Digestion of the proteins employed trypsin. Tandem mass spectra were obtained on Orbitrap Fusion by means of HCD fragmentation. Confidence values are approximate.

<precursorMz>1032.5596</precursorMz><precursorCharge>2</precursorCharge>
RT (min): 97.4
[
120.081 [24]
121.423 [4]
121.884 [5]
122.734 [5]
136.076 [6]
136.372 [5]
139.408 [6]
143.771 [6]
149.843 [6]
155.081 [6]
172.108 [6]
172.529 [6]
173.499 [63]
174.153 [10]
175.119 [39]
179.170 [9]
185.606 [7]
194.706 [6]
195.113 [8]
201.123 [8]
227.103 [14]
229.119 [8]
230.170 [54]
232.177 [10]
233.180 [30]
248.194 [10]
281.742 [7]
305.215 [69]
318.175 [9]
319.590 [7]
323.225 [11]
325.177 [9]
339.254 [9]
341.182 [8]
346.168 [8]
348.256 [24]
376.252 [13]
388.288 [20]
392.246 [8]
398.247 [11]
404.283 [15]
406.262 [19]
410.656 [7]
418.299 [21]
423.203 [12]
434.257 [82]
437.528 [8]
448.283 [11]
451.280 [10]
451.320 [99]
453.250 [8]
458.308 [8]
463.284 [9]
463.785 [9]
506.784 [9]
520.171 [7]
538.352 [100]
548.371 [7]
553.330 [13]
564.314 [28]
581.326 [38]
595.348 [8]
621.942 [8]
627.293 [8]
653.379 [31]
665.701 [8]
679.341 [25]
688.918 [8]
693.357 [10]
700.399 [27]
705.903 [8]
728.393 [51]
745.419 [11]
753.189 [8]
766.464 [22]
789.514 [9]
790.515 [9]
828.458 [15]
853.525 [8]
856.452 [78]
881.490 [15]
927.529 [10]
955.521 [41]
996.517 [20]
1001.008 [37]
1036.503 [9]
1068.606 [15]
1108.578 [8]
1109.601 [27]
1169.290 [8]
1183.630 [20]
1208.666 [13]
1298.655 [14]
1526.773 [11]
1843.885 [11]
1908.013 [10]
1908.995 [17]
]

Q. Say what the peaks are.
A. 120.081 = immonium F, 201.123 = int(LD-CO), 229.119 = int(LD), 305.215 = whole tag, 406.262 = a1, 423.203 = int(FFQ), 434.257 = b1, 451.320 = y1, 538.352 = y2, 553.330 = a2, 581.326 = b2, 653.379 = y3, 700.399 = a3, 728.393 = b3, 766.464 = y4, 828.458 = a4, 856.452 = b4, 881.490 = y5, 927.529 = a5, 955.521 = b5, 996.517 = y6, 1068.606 = b6, 1109.601 = y7, 1183.630 = b7, 1208.666 = y8, 1298.655 = b8, 1526.773 = b10

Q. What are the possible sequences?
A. (+304.21)-EFFQVLDDLDSK(+304.21), 0.99

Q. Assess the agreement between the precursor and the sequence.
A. Expected m/z 1032.5609; deviation -1.2 ppm.

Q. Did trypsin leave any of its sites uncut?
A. Missed cleavages: none.

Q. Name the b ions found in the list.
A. b1, b2, b3, b4, b5, b6, b7, b8 and b10.